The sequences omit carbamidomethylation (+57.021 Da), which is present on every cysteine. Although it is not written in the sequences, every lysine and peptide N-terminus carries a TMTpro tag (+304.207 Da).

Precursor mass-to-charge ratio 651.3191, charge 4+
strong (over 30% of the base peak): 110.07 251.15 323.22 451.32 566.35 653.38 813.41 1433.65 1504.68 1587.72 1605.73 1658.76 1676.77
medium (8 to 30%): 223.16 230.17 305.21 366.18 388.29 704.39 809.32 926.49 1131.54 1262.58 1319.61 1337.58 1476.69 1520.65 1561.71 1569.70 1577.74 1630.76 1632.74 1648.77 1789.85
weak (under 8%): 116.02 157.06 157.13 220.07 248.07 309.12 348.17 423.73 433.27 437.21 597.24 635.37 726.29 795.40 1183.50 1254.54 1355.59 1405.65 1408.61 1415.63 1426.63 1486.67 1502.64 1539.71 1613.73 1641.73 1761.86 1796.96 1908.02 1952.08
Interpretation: HLDACETMGNATAICSDK
Assignment confidence: very high
Molecular formula: C94[13C]14H178N26[15N]4O37S3 | Monoisotopic mass: 2601.2482 Da | Mass error: -0.4 ppm | Share of listed intensity explained: 73% | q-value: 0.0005 | Measured neutral mass: 2601.247 Da | Order not fixed by the main ion series: H1-T7
Interpreted peaks:
1587.72 b12-18
653.38 y3
1676.77 b13
813.41 y4
1504.68 b11
1433.65 b10
451.32 y1
1658.76 b13-18
566.35 y2
1605.73 b12
110.07 imm H
1319.61 b9
1262.58 b8
1648.77 a13
1131.54 b7
1476.69 a11
1577.74 a12
1789.85 b14
305.21 whole tag
926.49 y5
1486.67 b11-18
1415.63 b10-18
635.37 y3-18
220.07 internal-CS-28
795.40 y4-18
248.07 internal-CS
1405.65 a10
1761.86 a14

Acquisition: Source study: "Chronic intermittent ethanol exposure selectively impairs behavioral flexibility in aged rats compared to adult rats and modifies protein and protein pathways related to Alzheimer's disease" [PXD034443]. The sample was taken from Rattus norvegicus. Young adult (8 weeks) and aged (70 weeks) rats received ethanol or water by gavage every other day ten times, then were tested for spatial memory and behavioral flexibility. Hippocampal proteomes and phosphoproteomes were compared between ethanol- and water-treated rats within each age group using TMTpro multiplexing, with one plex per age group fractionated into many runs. Sample details: material: hippocampus; time: young adult (8 weeks old at start); tmt mix: ethanol gavage and water gavage rats; fraction: 20. Proteins were digested with trypsin. Recorded on Q Exactive HF.